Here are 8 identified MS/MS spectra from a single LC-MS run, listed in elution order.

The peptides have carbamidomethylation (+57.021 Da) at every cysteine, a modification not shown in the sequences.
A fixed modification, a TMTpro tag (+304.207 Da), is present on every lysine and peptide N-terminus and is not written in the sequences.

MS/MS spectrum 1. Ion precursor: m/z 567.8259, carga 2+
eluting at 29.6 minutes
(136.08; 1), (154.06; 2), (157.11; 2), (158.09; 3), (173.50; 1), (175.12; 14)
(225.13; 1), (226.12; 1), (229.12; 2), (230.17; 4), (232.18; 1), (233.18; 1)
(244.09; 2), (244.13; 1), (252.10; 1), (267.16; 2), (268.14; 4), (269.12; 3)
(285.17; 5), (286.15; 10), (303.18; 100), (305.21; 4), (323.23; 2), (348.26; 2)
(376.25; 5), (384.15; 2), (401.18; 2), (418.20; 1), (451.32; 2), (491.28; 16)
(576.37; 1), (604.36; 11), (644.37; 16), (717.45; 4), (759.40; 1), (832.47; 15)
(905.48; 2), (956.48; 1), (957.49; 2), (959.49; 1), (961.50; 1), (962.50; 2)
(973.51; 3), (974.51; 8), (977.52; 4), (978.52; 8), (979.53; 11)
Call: ADLLDQR, 0.95
Chemical formula: C42[13C]7H84N12[15N]2O16
Explained intensity: 74%
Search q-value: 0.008
Precursor neutral mass: 1133.637 Da
Order not shown by the fragments: none
Fragment ions: y1 = 175.12, y2 = 303.18, y3 = 418.20, y5 = 644.37, y6 = 759.40, b1 = 376.25, b2 = 491.28, b3 = 604.36, b4 = 717.45, b5 = 832.47, y1-H2O = 157.11, y1-NH3 = 158.09, y2-H2O = 285.17, y2-NH3 = 286.15, y3-NH3 = 401.18, a1 = 348.26, a3 = 576.37, internal DL = 229.12, internal DQ = 244.09, cleaved tag = 305.21

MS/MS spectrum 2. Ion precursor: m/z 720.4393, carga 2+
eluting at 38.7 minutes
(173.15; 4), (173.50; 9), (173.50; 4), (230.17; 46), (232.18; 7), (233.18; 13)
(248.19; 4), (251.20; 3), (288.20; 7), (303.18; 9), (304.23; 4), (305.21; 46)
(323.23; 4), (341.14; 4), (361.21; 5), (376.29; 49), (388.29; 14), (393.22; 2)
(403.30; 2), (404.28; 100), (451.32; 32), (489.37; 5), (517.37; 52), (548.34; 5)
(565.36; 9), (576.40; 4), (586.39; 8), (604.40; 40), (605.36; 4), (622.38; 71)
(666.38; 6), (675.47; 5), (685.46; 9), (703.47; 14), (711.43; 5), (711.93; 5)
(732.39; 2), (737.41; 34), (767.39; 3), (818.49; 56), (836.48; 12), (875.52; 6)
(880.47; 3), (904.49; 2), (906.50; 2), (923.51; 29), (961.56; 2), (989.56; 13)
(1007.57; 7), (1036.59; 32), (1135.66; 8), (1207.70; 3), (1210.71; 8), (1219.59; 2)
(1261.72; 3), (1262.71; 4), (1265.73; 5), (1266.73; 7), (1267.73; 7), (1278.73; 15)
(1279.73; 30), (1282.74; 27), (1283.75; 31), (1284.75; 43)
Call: VLSVDGNK, 0.99
Chemical formula: C51[13C]14H112N12[15N]4O19
Explained intensity: 64%
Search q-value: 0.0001
Precursor neutral mass: 1438.864 Da
Order not shown by the fragments: none
Fragment ions: y1 = 451.32, y2 = 565.36, y3 = 622.38, y4 = 737.41, y5 = 836.48, y6 = 923.51, y7 = 1036.59, b1 = 404.28, b2 = 517.37, b3 = 604.40, b4 = 703.47, b5 = 818.49, b6 = 875.52, b7 = 989.56, y2-NH3 = 548.34, y3-NH3 = 605.36, b3-H2O = 586.39, b4-H2O = 685.46, a1 = 376.29, a2 = 489.37, a3 = 576.40, a4 = 675.47, a7 = 961.56, precursor-H2O++ = 711.43, precursor-NH3++ = 711.93, cleaved tag = 305.21

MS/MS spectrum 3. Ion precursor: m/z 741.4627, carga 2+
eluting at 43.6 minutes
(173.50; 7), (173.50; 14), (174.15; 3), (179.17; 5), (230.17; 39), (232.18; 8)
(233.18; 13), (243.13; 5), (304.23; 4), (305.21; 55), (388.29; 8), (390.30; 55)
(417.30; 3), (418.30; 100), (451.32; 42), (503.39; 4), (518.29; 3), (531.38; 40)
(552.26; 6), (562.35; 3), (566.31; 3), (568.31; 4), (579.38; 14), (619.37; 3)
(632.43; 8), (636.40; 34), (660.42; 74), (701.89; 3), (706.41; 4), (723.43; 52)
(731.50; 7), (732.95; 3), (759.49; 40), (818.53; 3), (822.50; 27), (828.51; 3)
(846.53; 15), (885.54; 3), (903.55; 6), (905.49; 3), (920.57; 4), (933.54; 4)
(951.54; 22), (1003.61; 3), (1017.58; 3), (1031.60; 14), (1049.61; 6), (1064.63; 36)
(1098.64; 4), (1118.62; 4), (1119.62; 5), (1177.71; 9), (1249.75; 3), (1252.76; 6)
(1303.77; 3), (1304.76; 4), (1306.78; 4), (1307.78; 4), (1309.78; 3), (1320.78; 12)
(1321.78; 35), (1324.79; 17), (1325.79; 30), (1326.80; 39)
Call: IIEVSGQK, 0.99
Chemical formula: C54[13C]14H118N12[15N]4O19
Explained intensity: 68%
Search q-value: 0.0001
Precursor neutral mass: 1480.911 Da
Order not shown by the fragments: none
Fragment ions: y1 = 451.32, y2 = 579.38, y3 = 636.40, y4 = 723.43, y5 = 822.50, y6 = 951.54, y7 = 1064.63, b1 = 418.30, b2 = 531.38, b3 = 660.42, b4 = 759.49, b5 = 846.53, b6 = 903.55, b7 = 1031.60, y2-NH3 = 562.35, y3-NH3 = 619.37, y4-NH3 = 706.41, y6-H2O = 933.54, b5-H2O = 828.51, b6-H2O = 885.54, a1 = 390.30, a2 = 503.39, a3 = 632.43, a4 = 731.50, a5 = 818.53, a7 = 1003.61, precursor-NH3++ = 732.95, internal IE = 243.13, cleaved tag = 305.21

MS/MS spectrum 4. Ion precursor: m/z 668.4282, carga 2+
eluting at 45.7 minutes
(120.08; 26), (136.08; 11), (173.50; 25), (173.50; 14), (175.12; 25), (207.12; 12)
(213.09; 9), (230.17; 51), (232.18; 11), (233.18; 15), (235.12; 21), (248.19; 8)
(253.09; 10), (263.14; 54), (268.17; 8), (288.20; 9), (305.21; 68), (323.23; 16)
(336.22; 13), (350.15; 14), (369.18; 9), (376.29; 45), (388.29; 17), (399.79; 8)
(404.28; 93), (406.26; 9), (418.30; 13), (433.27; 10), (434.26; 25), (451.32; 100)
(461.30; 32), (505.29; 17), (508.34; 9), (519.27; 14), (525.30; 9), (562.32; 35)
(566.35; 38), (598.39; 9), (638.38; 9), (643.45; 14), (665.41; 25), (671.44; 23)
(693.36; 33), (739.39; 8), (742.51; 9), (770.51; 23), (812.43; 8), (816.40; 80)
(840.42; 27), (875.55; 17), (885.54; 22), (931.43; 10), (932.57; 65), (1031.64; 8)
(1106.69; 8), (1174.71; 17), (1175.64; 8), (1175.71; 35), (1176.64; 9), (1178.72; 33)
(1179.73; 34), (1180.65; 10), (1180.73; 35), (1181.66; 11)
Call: VGPLVDK, 0.90
Chemical formula: C49[13C]14H108N10[15N]4O16
Explained intensity: 39%
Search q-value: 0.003
Precursor neutral mass: 1334.842 Da
Order not shown by the fragments: P3-L4
Fragment ions: y1 = 451.32, y2 = 566.35, y3 = 665.41, y5 = 875.55, y6 = 932.57, b1 = 404.28, b2 = 461.30, b4 = 671.44, b5 = 770.51, b6 = 885.54, a1 = 376.29, a4 = 643.45, a5 = 742.51, internal GPL = 268.17, cleaved tag = 305.21
Looks chimeric with: QEMFPHDPAEALCR (3+, m/z 668.99): y1 = 175.12, y4 = 519.27, b2 = 562.32, b3 = 693.36, y7 = 816.40, b4 = 840.42, y8 = 931.43

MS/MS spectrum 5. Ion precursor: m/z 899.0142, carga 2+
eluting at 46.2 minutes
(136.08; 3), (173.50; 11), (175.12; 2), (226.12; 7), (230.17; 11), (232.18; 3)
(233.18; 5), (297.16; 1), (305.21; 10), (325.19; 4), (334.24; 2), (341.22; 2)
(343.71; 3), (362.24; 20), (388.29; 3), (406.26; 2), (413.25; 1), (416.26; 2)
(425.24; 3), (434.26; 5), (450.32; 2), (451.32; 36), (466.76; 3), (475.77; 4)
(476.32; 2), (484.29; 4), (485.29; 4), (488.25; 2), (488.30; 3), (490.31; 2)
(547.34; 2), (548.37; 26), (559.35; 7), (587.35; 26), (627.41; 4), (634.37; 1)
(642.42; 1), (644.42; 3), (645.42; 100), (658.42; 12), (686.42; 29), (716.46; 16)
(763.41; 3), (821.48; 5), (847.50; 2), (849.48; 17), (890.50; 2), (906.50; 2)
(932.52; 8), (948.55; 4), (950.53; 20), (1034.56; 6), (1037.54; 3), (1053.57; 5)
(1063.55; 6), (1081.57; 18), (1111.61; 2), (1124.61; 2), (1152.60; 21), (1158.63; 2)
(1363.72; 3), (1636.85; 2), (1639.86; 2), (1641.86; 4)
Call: GPQVYTMAPPK, 0.99
Chemical formula: C70[13C]14H135N15[15N]4O21S
Explained intensity: 78%
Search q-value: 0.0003
Precursor neutral mass: 1796.014 Da
Order not shown by the fragments: P2-Q3
Fragment ions: y1 = 451.32, y2 = 548.37, y3 = 645.42, y4 = 716.46, y5 = 847.50, y6 = 948.55, y7 = 1111.61, b1 = 362.24, b3 = 587.35, b4 = 686.42, b5 = 849.48, b6 = 950.53, b7 = 1081.57, b8 = 1152.60, y3-H2O = 627.41, b6-H2O = 932.52, b7-H2O = 1063.55, a1 = 334.24, a3 = 559.35, a4 = 658.42, a5 = 821.48, a7 = 1053.57, a8 = 1124.61, precursor-NH3++ = 890.50, internal PQ = 226.12, internal PQV = 325.19, internal PQVY = 488.25, Y immonium = 136.08, cleaved tag = 305.21
Looks chimeric with: ELSEPAGAVIYTSR (2+, m/z 898.99): y1 = 175.12, b2 = 547.34, b3 = 634.37, b4 = 763.41, y10 = 1034.56, b9 = 1158.63, y13 = 1363.72

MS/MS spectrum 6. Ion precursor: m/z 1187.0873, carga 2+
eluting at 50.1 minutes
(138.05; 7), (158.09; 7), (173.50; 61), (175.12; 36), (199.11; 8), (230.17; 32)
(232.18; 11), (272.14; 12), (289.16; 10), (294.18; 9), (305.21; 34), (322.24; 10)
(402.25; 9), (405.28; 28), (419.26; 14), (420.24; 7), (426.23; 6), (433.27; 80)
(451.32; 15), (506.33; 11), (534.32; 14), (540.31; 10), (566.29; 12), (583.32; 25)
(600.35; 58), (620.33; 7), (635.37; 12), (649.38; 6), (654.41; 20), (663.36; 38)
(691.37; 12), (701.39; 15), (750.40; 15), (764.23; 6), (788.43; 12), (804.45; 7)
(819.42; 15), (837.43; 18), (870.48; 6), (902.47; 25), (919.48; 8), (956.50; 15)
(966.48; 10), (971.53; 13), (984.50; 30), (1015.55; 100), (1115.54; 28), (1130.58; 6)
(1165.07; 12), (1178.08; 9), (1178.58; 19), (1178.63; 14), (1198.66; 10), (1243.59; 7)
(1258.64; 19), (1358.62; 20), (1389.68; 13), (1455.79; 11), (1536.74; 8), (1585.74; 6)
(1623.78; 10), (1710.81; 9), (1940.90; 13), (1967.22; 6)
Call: QTESSFMAGDINSTPTLNR, 0.99
Chemical formula: C93[13C]7H162N26[15N]2O36S
Explained intensity: 71%
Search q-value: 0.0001
Precursor neutral mass: 2372.160 Da
Order not shown by the fragments: A8-G9, P15-T16
Fragment ions: y1 = 175.12, y2 = 289.16, y3 = 402.25, y5 = 600.35, y6 = 701.39, y7 = 788.43, y8 = 902.47, y9 = 1015.55, y10 = 1130.58, y12 = 1258.64, y13 = 1389.68, y14 = 1536.74, y15 = 1623.78, y16 = 1710.81, y18 = 1940.90, b1 = 433.27, b2 = 534.32, b3 = 663.36, b4 = 750.40, b5 = 837.43, b6 = 984.50, b7 = 1115.54, b9 = 1243.59, b10 = 1358.62, b12 = 1585.74, y1-NH3 = 158.09, y2-NH3 = 272.14, y5-NH3 = 583.32, b5-H2O = 819.42, b6-H2O = 966.48, a1 = 405.28, a2 = 506.33, a3 = 635.37, a6 = 956.50, precursor-H2O++ = 1178.08, precursor-NH3++ = 1178.58, internal TP = 199.11, internal PTLN = 426.23, cleaved tag = 305.21

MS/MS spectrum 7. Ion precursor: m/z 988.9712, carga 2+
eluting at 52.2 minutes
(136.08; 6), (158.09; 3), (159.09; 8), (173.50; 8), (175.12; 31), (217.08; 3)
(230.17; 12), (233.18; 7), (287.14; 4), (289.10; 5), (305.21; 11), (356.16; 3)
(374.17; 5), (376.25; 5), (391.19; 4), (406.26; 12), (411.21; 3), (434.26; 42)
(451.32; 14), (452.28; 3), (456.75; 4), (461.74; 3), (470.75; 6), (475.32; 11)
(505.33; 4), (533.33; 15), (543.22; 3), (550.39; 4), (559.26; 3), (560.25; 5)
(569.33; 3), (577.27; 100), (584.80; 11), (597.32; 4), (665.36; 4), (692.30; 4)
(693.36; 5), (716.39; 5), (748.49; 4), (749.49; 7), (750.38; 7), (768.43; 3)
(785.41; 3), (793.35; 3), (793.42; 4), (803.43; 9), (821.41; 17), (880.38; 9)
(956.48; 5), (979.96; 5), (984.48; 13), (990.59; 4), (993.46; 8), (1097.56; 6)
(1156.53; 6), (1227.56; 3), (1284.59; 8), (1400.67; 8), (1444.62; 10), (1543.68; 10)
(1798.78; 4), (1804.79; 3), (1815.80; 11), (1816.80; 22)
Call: EVCGAYLSTDWSER, 0.99
Chemical formula: C79[13C]7H130N20[15N]2O29S
Explained intensity: 69%
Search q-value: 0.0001
Precursor neutral mass: 1975.928 Da
Order not shown by the fragments: S12-E13
Fragment ions: y1 = 175.12, y3 = 391.19, y4 = 577.27, y5 = 692.30, y6 = 793.35, y7 = 880.38, y8 = 993.46, y9 = 1156.53, y10 = 1227.56, y11 = 1284.59, y12 = 1444.62, y13 = 1543.68, b1 = 434.26, b2 = 533.33, b3 = 693.36, b4 = 750.38, b5 = 821.41, b6 = 984.48, b7 = 1097.56, b10 = 1400.67, y1-NH3 = 158.09, y2-NH3 = 287.14, y3-NH3 = 374.17, y4-H2O = 559.26, y4-NH3 = 560.25, a1 = 406.26, a2 = 505.33, a3 = 665.36, a5 = 793.42, a6 = 956.48, precursor-H2O++ = 979.96, internal TD = 217.08, internal CGA = 289.10, Y immonium = 136.08, W immonium = 159.09, cleaved tag = 305.21

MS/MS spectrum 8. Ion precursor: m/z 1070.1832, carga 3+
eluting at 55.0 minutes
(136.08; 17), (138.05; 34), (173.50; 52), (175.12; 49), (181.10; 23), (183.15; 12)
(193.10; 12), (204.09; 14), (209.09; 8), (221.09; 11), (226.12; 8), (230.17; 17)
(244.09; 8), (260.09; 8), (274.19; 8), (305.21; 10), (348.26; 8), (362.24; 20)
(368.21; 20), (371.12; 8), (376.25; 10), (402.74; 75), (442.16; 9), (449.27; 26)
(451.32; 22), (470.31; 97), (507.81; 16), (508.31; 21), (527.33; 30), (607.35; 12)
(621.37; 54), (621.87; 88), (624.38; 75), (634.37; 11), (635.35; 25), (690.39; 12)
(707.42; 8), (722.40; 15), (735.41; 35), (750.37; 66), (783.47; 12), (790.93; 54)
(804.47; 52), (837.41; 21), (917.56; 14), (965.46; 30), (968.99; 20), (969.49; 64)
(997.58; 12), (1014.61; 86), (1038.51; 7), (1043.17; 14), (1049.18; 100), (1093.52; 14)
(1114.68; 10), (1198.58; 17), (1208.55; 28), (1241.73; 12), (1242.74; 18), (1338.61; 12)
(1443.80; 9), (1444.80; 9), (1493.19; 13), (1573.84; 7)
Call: GSWDSQQDGSGYESDGAVPLPM[Oxidation]PGPVVR, 0.90
Chemical formula: C132[13C]7H211N35[15N]2O48S
Explained intensity: 43%
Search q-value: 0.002
Precursor neutral mass: 3207.528 Da
Order not shown by the fragments: G9-M22, P25-V26
Fragment ions: y1 = 175.12, y2 = 274.19, y4 = 470.31, y5 = 527.33, y6 = 624.38, b1 = 362.24, b2 = 449.27, b3 = 635.35, b4 = 750.37, b5 = 837.41, b6 = 965.46, b7 = 1093.52, b8 = 1208.55, y7-CH4SO = 707.42, y8-CH4SO = 804.47, y9-CH4SO = 917.56, y10-CH4SO = 1014.61, y13-CH4SO = 1241.73, y15-CH4SO = 1443.80, a3 = 607.35, internal DGA = 244.09, internal DGS = 260.09, Y immonium = 136.08, cleaved tag = 305.21, y15-CH4SO 13C = 1444.80

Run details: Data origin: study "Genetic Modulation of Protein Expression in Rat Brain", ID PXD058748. The sample analysed here came from Rattus norvegicus. Conditions of this sample: material: whole brain. The digestion used trypsin. Setup: Orbitrap Fusion, HCD.